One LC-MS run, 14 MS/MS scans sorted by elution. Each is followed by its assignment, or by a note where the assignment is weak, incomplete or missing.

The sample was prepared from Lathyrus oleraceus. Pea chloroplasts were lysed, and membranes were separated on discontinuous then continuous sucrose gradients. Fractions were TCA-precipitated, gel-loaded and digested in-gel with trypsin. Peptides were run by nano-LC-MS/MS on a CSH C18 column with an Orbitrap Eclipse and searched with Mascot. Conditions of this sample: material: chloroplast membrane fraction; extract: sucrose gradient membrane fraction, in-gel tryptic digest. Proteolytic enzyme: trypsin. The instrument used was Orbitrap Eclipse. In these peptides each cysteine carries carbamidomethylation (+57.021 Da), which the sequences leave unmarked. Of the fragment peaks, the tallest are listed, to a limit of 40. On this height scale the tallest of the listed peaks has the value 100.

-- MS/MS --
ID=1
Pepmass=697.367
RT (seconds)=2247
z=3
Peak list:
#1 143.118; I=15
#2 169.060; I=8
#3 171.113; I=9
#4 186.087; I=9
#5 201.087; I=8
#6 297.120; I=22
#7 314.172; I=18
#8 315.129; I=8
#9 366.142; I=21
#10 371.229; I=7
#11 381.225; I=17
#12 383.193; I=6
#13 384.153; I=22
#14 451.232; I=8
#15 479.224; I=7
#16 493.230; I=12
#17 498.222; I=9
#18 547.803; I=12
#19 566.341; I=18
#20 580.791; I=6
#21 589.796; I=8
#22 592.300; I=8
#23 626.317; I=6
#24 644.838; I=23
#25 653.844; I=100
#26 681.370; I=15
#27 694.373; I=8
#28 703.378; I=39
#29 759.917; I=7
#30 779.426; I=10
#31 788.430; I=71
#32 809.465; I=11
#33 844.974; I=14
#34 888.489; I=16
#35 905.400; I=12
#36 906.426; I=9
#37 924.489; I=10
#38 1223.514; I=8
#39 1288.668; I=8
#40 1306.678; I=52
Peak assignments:
381.225  y3 +PHK
566.341  y5 +GK
681.370  y6 +N[Deamidated]
809.465  y7 +K
924.489  y8 +D
547.803  y10^2 +GI
1306.678  y12 +PD
653.844  y12^2
703.378  y13^2 +V
759.917  y14^2 +I
788.430  y15^2 +G
844.974  y16^2 +I
888.489  y17^2 +S
315.129  b3 +EGQ
1288.668  y12-18
644.838  y12-18^2
694.373  y13-18^2
779.426  y15-18^2
169.060  b2-18
297.120  b3-18
384.153  b4-18
498.222  b5-17
143.118  int. IG-28
171.113  int. IG
186.087  int. GQ
371.229  int. SIGI
383.193  int. PDGI
626.317  int. PDGIDK
Likeliest peptide: EGQSIGIVPDGIDKN[Deamidated]GKPHK
Est. probability: 99%

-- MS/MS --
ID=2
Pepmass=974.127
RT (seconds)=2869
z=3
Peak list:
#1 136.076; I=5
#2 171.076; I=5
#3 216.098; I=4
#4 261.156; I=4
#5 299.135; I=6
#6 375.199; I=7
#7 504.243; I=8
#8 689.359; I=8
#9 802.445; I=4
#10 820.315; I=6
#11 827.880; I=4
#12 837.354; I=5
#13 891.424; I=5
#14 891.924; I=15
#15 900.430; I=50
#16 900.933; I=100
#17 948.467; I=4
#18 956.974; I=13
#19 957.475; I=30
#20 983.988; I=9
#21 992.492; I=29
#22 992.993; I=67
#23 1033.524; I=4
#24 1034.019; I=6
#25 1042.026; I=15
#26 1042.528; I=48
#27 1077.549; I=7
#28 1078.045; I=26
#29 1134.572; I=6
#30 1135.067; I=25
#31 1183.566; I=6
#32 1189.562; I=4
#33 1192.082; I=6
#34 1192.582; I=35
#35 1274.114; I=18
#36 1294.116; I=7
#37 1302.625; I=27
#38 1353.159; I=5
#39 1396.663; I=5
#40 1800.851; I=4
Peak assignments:
261.156  y2 +NK
375.199  y3 +N
504.243  y4 +E
689.359  y6 +GK
802.445  y7 +L
1189.562  y10 +EEE
900.430  y17^2
956.974  y18^2 +L
992.492  y19^2 +A
1042.026  y20^2 +V
1077.549  y21^2 +A
1135.067  y22^2 +N[Deamidated]
1192.582  y23^2 +D
1274.114  y24^2 +Y
1302.625  y25^2 +G
1353.159  y26^2 +T
1396.663  y27^2 +S
216.098  b3 +GAS
1042.528  y9-18
891.424  y17-18^2
891.924  y17-17^2
948.467  y18-17^2
983.988  y19-17^2
1033.524  y20-17^2
1183.566  y23-18^2
1294.116  y25-17^2
299.135  b4-18
820.315  b9-18
136.076  Y immonium
900.933  y17^2+i
957.475  y18^2+i
992.993  y19^2+i
1034.019  y20-17^2+i
Likeliest peptide: GASTGYDN[Deamidated]AVALPAGGRGDEEELGKENNK
Est. probability: 20%
Runners-up: GASTGYDNAVALPAGGR[Deamidated]GDEEELGKENNK, 5%; another sequence or form, 75%
The doubt is over which residue is modified.

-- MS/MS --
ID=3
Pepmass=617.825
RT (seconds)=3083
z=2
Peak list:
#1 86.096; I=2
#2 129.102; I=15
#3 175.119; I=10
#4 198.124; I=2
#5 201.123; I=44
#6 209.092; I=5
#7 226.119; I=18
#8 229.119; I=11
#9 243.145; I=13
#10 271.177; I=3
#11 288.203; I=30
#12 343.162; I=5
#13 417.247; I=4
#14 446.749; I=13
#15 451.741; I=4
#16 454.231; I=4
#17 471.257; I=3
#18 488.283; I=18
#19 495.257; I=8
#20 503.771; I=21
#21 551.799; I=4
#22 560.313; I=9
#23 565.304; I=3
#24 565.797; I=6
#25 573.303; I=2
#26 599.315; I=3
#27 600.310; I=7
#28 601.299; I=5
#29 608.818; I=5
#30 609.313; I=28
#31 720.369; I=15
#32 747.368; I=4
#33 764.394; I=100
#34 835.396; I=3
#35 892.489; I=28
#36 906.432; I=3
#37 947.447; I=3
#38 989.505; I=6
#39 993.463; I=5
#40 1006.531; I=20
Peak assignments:
175.119  y1 +R
288.203  y2 +I
417.247  y3 +E
488.283  y4 +A
764.394  y6 +FE
892.489  y7 +K
446.749  y7^2
1006.531  y8 +N
503.771  y8^2
560.313  y9^2 +L
229.119  b2 +DL
343.162  b3 +N
471.257  b4 +K
747.368  b6 +FE
947.447  b8 +AE
271.177  y2-17
599.315  y5-18
989.505  y8-17
495.257  y8-17^2
551.799  y9-17^2
454.231  b4-17
600.310  b5-18
601.299  b5-17
201.123  a2
608.818  precursor-18^2
609.313  precursor-17^2
243.145  int. NK
86.096  L/I immonium
Likeliest peptide: DLNKFEAEIR
Est. probability: 99%

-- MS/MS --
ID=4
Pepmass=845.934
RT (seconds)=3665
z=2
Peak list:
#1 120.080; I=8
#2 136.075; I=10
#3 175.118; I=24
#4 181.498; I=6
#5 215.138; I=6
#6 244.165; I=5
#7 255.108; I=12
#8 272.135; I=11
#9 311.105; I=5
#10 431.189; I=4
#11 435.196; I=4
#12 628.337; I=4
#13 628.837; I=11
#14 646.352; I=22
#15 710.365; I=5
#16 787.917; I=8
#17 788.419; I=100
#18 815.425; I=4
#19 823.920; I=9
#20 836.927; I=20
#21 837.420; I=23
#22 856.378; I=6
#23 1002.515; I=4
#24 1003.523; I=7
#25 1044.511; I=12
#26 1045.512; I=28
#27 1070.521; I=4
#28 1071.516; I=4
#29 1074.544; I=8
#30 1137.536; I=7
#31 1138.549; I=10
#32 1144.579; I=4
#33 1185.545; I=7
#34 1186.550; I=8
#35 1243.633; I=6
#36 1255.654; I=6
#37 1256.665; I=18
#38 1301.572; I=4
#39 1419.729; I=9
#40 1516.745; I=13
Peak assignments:
175.118  y1 +R
646.352  y6
1002.515  y9 +QID
1255.654  y12 +PGV
628.337  y12^2
787.917  y14^2 +RY
272.135  b2 +DR
435.196  b3 +Y
1044.511  b9
431.189  y4-17
255.108  b2-17
836.927  precursor-17^2
136.075  Y immonium
628.837  y12^2+i
788.419  y14^2+i
1003.523  y9+i
1045.512  b9+i
1256.665  y12+i
Likeliest peptide: DRYPGVQIDVVGTDR with an M+1 precursor
Est. probability: 90%

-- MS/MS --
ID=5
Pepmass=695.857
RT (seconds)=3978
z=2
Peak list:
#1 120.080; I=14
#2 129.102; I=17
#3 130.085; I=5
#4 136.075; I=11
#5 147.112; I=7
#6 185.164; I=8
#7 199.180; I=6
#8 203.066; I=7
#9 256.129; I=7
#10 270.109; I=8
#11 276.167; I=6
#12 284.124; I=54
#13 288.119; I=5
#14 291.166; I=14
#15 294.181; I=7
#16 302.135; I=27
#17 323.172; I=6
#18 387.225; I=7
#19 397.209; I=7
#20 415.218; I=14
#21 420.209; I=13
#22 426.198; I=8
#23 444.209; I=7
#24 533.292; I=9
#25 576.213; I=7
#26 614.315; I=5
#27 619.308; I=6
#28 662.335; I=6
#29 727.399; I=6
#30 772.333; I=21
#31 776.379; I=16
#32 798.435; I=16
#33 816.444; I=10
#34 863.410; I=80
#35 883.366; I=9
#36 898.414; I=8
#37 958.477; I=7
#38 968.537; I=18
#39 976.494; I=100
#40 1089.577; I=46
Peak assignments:
147.112  y1 +K
291.166  y3 +GS
420.209  y4 +E
533.292  y5 +L
662.335  y6 +E
776.379  y7 +N
863.410  y8 +S
976.494  y9 +L
1089.577  y10 +I
203.066  b2 +N[Deamidated]S
302.135  b3 +V
415.218  b4 +I
129.102  y1-18
130.085  y1-17
958.477  y9-18
284.124  b3-18
397.209  b4-18
387.225  a4
444.209  int. LSNE
Likeliest peptide: N[Deamidated]SVILSNELEGSK
Est. probability: 99%

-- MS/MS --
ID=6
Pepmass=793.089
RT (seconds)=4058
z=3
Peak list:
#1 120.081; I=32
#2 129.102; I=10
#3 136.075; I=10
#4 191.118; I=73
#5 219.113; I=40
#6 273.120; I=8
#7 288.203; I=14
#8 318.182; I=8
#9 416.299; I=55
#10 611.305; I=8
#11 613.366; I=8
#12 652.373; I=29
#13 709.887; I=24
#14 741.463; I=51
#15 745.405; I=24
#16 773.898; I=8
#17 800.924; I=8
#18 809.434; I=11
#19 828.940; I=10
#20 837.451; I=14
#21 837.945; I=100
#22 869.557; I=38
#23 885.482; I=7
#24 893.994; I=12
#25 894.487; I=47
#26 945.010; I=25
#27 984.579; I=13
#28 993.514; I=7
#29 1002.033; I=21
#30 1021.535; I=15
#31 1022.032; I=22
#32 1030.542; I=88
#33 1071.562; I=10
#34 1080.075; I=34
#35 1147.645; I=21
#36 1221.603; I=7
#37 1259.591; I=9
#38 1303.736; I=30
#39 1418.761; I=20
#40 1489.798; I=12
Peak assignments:
416.299  y3 +LRK
741.463  y6 +PLD
869.557  y7 +K
984.579  y8 +D
1147.645  y9 +Y
1303.736  y11 +GV
652.373  y11^2
1418.761  y12 +N[Deamidated]
709.887  y12^2
1489.798  y13 +A
745.405  y13^2
809.434  y14^2 +Q
837.945  y15^2 +G
894.487  y16^2 +I
945.010  y17^2 +T
1002.033  y18^2 +N
1030.542  y19^2 +G
1080.075  y20^2 +V
219.113  b2 +AF
318.182  b3 +V
129.102  y1-18
800.924  y14-17^2
828.940  y15-18^2
885.482  y16-18^2
993.514  y18-17^2
1021.535  y19-18^2
1022.032  y19-17^2
1071.562  y20-17^2
191.118  a2
273.120  int. GNT
120.081  F immonium
136.075  Y immonium
Likeliest peptide: AFVGNTIGQAN[Deamidated]GVYDKPLDLRK
Est. probability: 99%

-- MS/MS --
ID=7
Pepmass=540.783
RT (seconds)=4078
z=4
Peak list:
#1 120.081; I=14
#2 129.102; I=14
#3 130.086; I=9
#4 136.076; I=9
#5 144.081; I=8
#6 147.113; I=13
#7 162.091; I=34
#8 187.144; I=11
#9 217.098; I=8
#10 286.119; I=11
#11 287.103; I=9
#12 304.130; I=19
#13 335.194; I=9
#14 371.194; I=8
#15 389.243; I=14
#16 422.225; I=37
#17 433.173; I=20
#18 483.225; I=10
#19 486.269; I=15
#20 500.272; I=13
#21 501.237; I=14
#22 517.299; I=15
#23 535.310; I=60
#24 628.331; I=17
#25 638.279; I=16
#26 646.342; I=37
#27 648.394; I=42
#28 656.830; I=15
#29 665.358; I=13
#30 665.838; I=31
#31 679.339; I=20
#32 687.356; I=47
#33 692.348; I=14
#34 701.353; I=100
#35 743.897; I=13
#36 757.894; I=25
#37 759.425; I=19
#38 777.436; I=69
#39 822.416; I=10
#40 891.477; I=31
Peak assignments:
147.113  y1 +K
389.243  y3 +LE
517.299  y4 +Q
646.342  y5 +E
759.425  y6 +I
486.269  b4
665.838  b11^2
701.353  b12^2 +A
757.894  b13^2 +I
822.416  b14^2 +E
129.102  y1-18
130.086  y1-17
500.272  y4-17
628.331  y5-18
656.830  b11-18^2
692.348  b12-18^2
187.144  a2
371.194  int. IEQ
Likeliest peptide: TIRN[Deamidated]SEELRETAIEQLEK
Est. probability: 85%
Runners-up: another sequence or form, 15%

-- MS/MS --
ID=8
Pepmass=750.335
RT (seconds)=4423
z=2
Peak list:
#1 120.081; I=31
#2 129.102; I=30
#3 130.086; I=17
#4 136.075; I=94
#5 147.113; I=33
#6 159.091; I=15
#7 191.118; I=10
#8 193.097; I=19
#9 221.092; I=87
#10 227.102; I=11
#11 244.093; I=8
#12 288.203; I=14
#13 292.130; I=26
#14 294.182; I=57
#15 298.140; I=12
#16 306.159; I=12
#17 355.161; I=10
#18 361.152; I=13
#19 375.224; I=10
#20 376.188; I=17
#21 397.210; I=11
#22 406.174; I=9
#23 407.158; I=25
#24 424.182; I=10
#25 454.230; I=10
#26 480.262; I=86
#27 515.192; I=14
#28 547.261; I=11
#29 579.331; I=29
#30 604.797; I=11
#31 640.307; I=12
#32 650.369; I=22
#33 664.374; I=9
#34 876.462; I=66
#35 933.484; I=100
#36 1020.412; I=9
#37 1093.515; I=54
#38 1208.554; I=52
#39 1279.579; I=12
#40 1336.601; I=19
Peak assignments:
147.113  y1 +K
294.182  y2 +F
480.262  y3 +W
579.331  y4 +V
650.369  y5 +A
876.462  y7 +PE
933.484  y8 +G
1093.515  y9 +C
547.261  y9^2
1279.579  y11 +AN[Deamidated]
1336.601  y12 +G
221.092  b2 +YG
292.130  b3 +A
407.158  b4 +N[Deamidated]
1020.412  b10
129.102  y1-18
130.086  y1-17
193.097  a2
227.102  int. PE
244.093  int. GAN[Deamidated]
298.140  int. PEA
355.161  int. GPEA
397.210  int. PEAV
120.081  F immonium
136.075  Y immonium
159.091  W immonium
Likeliest peptide: YGAN[Deamidated]CGPEAVWFK
Est. probability: 99%

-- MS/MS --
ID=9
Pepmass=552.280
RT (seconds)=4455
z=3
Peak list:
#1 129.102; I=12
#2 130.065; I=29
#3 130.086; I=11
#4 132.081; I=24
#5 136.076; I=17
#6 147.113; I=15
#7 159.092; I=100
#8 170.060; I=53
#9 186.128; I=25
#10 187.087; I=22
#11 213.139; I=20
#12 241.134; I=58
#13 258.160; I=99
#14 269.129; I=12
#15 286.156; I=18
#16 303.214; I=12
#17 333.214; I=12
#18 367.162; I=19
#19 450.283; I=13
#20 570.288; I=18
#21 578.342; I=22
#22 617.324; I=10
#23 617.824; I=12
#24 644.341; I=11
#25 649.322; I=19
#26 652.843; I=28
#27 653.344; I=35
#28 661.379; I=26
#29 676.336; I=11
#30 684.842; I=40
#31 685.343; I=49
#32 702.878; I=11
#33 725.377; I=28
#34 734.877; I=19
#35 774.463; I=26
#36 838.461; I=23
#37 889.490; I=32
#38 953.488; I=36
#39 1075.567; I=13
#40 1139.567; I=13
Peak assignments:
147.113  y1 +K
303.214  y2 +R
450.283  y3 +F
578.342  y4 +Q
725.377  y5 +M[Oxidation]
838.461  y6 +L
953.488  y7 +D
1139.567  y8 +W
570.288  y8^2
649.322  y10^2 +GT
684.842  y11^2 +A
286.156  b2 +WV
129.102  y1-18
130.086  y1-17
661.379  y5-64
774.463  y6-64
889.490  y7-64
1075.567  y8-64
617.324  y10-64^2
652.843  y11-64^2
258.160  a2
159.092  W immonium
617.824  y10-64^2+i
653.344  y11-64^2+i
685.343  y11^2+i
Likeliest peptide: WVAGTWDLM[Oxidation]QFRK with an M+1 precursor
Est. probability: 99%

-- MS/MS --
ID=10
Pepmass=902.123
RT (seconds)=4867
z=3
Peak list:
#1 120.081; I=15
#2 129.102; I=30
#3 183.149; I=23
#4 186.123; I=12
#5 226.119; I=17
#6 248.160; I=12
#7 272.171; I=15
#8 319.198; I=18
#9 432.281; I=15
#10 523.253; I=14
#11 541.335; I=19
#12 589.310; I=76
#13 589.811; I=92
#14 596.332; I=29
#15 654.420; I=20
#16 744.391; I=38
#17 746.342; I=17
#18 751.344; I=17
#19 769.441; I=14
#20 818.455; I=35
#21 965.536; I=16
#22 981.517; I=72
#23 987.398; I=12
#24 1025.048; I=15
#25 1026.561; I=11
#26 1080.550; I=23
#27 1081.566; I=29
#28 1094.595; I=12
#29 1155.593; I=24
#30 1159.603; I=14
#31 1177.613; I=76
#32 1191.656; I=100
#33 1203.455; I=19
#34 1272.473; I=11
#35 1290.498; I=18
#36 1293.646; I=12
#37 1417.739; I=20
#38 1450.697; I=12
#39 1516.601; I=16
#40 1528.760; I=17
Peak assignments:
248.160  y2 +TK
319.198  y3 +A
432.281  y4 +I
965.536  y9
1080.550  y10 +N[Deamidated]
1177.613  y11 +P
589.310  y11^2
1450.697  y14 +GTD
541.335  b5
654.420  b6 +I
769.441  b7 +D
1026.561  b9 +QE
1155.593  b10 +E
129.102  y1-18
1159.603  y11-18
120.081  F immonium
589.811  y11^2+i
Likeliest peptide: LGKLEIDQEEVGTDPN[Deamidated]GTEFVIATK
Est. probability: 98%

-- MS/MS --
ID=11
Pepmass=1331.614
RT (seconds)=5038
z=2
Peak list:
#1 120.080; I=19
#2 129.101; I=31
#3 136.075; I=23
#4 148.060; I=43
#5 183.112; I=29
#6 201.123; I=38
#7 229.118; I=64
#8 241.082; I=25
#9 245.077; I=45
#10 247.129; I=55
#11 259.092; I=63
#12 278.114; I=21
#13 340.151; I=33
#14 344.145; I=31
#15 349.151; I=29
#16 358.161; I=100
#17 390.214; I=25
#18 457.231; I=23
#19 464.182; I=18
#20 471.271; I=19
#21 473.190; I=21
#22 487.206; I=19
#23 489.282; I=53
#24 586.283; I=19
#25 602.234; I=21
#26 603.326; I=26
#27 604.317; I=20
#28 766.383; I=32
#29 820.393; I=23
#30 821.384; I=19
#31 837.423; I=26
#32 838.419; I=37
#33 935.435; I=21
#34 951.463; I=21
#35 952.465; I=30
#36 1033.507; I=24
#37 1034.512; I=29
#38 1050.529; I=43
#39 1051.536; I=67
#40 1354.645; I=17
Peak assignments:
148.060  y1 +E
247.129  y2 +V
390.214  b3 +FNK
489.282  b4 +V
603.326  b5 +N
766.383  b6 +Y
837.423  b7 +A
951.463  b8 +N
1050.529  b9 +V
229.118  y2-18
358.161  y3-18
487.206  y4-18
586.283  y5-18
471.271  b4-18
820.393  b7-17
1033.507  b9-17
241.082  int. EE-18
245.077  int. DE
259.092  int. EE
278.114  int. NY
344.145  int. DEV
349.151  int. NYA
457.231  int. LDEV
473.190  int. DEVE
120.080  F immonium
136.075  Y immonium
1034.512  b9-17+i
Likeliest peptide: FNKVNYANVSTNN[Deamidated]YALDEVEEVE
Est. probability: 35%
Runners-up: FNKVNYANVSTN[Deamidated]NYALDEVEEVE, 35%; FNKVNYAN[Deamidated]VSTNNYALDEVEEVE, 10%; another sequence or form, 20%
The doubt is over which residue is modified.

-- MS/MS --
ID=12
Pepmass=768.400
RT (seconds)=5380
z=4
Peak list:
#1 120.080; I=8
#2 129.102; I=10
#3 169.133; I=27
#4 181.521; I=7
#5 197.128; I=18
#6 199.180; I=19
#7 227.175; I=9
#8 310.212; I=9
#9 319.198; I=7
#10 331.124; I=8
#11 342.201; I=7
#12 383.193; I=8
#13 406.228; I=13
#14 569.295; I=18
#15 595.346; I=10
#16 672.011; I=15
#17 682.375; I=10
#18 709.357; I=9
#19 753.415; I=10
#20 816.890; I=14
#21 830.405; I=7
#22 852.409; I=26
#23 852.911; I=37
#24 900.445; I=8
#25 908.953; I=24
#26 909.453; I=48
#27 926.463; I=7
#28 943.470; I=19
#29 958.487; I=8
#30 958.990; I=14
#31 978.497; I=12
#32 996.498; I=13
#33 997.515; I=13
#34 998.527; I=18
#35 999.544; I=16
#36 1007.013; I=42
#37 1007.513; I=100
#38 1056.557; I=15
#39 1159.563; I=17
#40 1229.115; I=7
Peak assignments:
319.198  y3 +TAK
406.228  y4 +S
569.295  y5 +Y
682.375  y6 +I
753.415  y7 +A
996.498  y9 +NE
1159.563  y10 +Y
816.890  y14^2
852.409  y15^2 +A
908.953  y16^2 +L
958.487  y17^2 +V
1007.013  y18^2 +P
227.175  b2 +IL
342.201  b3 +D
943.470  b9
1056.557  b10 +L
129.102  y1-18
978.497  y9-18
900.445  y16-17^2
595.346  b6-18
199.180  a2
169.133  int. PV-28
197.128  int. PV
310.212  int. LPV
331.124  int. SEN
852.911  y15^2+i
909.453  y16^2+i
958.990  y17^2+i
1007.513  y18^2+i
Likeliest peptide: ILDATVSENLPVLATDEKYNEAIYSTAK with an M+2 precursor
Est. probability: 99%

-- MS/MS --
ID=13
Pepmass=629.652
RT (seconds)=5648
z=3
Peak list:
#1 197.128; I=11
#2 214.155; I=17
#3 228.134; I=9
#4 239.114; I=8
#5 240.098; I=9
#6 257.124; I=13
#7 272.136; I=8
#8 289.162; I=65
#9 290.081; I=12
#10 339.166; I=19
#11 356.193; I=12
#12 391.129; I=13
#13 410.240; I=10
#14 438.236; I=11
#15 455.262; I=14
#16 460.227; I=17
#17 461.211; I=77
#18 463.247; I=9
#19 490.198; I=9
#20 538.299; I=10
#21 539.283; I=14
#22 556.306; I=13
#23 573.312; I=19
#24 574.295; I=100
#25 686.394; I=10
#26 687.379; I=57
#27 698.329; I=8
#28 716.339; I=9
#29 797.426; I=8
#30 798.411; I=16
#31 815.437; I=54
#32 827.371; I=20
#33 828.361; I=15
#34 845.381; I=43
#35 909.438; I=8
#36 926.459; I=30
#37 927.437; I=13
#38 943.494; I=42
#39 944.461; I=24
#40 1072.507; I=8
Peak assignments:
289.162  y2 +NR
461.211  y4 +GN[Deamidated]
574.295  y5 +L
687.379  y6 +L
815.437  y7 +Q
943.494  y8 +Q
356.193  b3 +QIN
455.262  b4 +V
556.306  b5 +T
716.339  b6 +C
845.381  b7 +E
1072.507  b9 +VQ
272.136  y2-17
798.411  y7-17
339.166  b3-17
438.236  b4-17
538.299  b5-18
539.283  b5-17
698.329  b6-18
827.371  b7-18
828.361  b7-17
214.155  a2
228.134  int. IN
257.124  int. QQ
290.081  int. CE
391.129  int. TCE
490.198  int. VTCE
Likeliest peptide: QINVTCEVQQLLGN[Deamidated]NR
Est. probability: 98%

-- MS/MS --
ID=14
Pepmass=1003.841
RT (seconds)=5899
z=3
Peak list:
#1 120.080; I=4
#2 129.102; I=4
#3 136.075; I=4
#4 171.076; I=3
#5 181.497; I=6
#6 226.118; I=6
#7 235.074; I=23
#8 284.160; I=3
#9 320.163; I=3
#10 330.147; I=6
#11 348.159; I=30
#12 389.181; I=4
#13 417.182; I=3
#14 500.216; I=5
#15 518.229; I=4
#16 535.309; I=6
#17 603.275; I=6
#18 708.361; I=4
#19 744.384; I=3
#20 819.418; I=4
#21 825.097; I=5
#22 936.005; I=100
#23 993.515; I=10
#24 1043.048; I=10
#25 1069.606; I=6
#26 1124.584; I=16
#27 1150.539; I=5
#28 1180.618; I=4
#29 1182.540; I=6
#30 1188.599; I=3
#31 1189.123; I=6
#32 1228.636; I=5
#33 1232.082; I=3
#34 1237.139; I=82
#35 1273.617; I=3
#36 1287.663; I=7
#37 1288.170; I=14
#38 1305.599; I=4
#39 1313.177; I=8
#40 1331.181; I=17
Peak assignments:
1069.606  y9
535.309  y9^2
936.005  y16^2
993.515  y17^2 +D
1043.048  y18^2 +V
1124.584  y19^2 +Y
1237.139  y21^2 +PQ
1287.663  y22^2 +T
1331.181  y23^2 +S
235.074  b2 +M[Oxidation]S
348.159  b3 +L
1228.636  y21-17^2
171.076  b2-64
284.160  b3-64
330.147  b3-18
417.182  b4-18
518.229  b5-18
320.163  a3
226.118  int. PQ
389.181  int. PQY
603.275  int. PQYVD
136.075  Y immonium
1288.170  y22^2+i
Likeliest peptide: M[Oxidation]SLSTPQYVDPYALLEDERISQIAPR with an M+1 precursor
Est. probability: 90%